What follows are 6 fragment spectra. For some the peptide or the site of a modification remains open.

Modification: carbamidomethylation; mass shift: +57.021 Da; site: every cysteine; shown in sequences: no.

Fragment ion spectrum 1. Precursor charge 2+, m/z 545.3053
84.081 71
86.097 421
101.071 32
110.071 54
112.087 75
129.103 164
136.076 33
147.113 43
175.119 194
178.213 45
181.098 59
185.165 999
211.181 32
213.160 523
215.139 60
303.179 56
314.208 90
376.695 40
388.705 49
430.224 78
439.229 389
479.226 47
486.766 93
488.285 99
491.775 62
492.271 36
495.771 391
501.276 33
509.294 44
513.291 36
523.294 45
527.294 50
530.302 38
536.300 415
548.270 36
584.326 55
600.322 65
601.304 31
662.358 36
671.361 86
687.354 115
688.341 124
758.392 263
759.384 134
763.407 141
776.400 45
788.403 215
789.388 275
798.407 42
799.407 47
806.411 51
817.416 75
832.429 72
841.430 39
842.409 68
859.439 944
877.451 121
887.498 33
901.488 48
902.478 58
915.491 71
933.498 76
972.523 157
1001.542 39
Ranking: not identified

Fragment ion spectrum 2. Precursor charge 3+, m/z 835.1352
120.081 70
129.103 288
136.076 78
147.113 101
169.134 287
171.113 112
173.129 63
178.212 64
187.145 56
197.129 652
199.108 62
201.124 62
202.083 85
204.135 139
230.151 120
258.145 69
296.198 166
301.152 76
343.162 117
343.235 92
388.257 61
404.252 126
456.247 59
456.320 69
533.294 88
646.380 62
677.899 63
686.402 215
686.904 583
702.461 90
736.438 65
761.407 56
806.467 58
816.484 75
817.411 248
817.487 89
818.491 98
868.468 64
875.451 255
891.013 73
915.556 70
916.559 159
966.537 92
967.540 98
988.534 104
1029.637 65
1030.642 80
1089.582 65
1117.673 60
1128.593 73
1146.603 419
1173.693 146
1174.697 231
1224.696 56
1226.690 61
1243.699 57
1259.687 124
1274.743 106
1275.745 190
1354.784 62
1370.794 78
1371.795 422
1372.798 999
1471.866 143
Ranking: none found

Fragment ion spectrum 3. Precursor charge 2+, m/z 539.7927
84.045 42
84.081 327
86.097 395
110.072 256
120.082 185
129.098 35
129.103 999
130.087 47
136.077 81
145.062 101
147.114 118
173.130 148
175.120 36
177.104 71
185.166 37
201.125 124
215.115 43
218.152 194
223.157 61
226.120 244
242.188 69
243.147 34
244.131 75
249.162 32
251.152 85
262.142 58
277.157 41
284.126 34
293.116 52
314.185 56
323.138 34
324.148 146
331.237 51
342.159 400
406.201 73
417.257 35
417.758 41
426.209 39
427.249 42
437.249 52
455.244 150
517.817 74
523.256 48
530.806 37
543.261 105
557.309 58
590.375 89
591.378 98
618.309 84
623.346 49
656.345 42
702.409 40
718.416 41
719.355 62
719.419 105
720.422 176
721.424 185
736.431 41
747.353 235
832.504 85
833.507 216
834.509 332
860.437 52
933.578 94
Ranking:
1) [Acetyl]-SDIDKFIAK | 99%
Peak annotations: imm. K-NH3 at 84.081 | imm. L/I at 86.097 | imm. F at 120.082 | y1-H2O at 129.103 | y1-NH3 at 130.087 | y1 at 147.114 | y2-NH3 at 201.125 | y2 at 218.152 | y3 at 331.237 | y7^2 at 417.758 | y6 at 721.424 | y7 at 834.509

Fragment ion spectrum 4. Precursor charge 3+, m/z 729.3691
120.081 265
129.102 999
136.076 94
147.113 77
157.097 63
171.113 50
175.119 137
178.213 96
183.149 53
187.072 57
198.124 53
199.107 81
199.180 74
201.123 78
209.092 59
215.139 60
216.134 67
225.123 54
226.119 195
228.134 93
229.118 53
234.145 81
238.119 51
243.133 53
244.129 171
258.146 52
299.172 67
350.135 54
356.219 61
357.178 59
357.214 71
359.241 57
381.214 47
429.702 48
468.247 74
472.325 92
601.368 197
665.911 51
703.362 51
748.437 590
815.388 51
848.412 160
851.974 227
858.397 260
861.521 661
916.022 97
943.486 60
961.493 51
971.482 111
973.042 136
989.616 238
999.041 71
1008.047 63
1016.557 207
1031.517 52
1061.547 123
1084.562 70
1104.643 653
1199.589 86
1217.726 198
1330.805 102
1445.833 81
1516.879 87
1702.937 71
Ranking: no reliable match

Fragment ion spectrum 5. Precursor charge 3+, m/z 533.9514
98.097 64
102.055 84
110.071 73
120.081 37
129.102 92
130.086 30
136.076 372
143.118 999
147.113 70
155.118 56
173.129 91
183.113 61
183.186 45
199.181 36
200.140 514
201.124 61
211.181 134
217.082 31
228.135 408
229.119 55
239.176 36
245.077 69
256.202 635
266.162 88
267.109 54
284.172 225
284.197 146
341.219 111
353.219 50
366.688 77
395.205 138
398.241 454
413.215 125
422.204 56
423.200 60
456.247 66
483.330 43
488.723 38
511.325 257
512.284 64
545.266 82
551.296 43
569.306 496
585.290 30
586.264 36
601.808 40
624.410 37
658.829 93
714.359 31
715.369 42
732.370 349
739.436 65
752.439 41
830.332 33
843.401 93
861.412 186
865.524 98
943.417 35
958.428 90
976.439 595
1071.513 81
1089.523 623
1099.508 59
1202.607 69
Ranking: none found

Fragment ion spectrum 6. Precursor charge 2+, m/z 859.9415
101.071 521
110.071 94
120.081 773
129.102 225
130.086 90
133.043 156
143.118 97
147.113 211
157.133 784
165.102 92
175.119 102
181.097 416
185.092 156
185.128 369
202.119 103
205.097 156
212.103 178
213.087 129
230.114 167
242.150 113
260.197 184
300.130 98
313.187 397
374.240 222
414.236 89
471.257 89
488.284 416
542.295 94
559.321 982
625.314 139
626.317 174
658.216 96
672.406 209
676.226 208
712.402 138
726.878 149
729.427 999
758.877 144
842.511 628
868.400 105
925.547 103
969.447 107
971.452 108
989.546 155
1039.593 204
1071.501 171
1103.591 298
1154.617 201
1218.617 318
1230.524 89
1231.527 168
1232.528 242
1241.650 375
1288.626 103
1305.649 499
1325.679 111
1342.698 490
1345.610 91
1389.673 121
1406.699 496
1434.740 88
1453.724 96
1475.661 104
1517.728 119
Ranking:
1) AIQTSDNM[Oxidation]LGIANNLK | 99%
Peak annotations: imm. Q at 101.071 | y1-H2O at 129.102 | y1-NH3 at 130.086 | y1 at 147.113 | a2 at 157.133 | b2 at 185.128 | internal QT-CO at 202.119 | internal QT-H2O at 212.103 | internal QT at 230.114 | internal IQ at 242.150 | y2 at 260.197 | internal ANN at 300.130 | b3 at 313.187 | y3 at 374.240 | b4 at 414.236 | y4-NH3 at 471.257 | y4 at 488.284 | y5-NH3 at 542.295 | y5 at 559.321 | y6 at 672.406 | y7-NH3 at 712.402 | y7 at 729.427 | y14-H2O^2 at 758.877 | y8 at 842.511 | y9-CH4SO at 925.547 | y9 at 989.546 | y10-CH4SO at 1039.593 | y10 at 1103.591 | y11-CH4SO at 1154.617 | y11 at 1218.617 | y12-CH4SO at 1241.650 | y12-NH3 at 1288.626 | y12 at 1305.649 | y13-CH4SO at 1342.698 | y13-NH3 at 1389.673 | y13 at 1406.699 | y14-NH3 at 1517.728

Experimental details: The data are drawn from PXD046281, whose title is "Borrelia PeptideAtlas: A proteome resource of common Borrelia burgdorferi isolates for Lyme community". The sample was obtained from Borreliella burgdorferi.